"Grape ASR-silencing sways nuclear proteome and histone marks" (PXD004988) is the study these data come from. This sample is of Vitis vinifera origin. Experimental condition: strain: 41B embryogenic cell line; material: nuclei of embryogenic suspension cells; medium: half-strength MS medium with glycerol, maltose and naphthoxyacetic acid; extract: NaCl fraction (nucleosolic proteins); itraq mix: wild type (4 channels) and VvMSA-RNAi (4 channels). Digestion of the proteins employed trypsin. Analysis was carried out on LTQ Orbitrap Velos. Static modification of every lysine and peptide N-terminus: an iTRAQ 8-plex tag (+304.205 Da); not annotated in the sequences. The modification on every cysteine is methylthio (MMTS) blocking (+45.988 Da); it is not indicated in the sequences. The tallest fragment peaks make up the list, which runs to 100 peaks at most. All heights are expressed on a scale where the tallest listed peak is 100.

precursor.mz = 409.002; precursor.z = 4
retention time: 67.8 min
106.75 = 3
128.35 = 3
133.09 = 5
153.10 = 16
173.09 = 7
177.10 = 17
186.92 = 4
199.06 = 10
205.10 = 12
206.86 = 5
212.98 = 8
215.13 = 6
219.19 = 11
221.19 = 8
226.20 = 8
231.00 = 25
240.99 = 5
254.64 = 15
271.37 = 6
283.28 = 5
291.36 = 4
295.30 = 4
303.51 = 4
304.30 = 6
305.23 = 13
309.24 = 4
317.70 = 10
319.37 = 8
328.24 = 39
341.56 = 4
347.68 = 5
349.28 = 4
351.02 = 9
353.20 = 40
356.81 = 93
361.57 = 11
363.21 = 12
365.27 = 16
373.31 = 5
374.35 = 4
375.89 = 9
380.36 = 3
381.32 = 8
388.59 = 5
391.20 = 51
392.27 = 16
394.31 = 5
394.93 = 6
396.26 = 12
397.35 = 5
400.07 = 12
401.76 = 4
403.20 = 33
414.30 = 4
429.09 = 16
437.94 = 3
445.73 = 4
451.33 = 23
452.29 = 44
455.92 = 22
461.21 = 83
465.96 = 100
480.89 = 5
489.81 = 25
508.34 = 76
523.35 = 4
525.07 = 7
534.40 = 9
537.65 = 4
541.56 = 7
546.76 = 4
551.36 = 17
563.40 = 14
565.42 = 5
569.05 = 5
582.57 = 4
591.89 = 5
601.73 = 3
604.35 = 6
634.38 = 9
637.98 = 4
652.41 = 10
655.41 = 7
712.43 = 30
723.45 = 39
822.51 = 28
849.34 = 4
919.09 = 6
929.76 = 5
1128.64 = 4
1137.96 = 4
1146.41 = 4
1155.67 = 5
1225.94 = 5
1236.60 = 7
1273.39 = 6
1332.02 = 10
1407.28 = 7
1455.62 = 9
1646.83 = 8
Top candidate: FVTAVVGFGK, 99%
PTMs: only the fixed ones; Calculated monoisotopic mass: 1631.9860 Da; Backbone bonds with an ion: 9 of 9; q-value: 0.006; Neutral mass: 1631.979 Da
Assignments:
* 508.34 = y2
* 452.29 = b1
* 723.45 = b4
* 712.43 = y4
* 822.51 = b5
* 451.33 = y1
* 551.36 = b2
* 652.41 = b3
* 655.41 = y3
* 523.35 = a2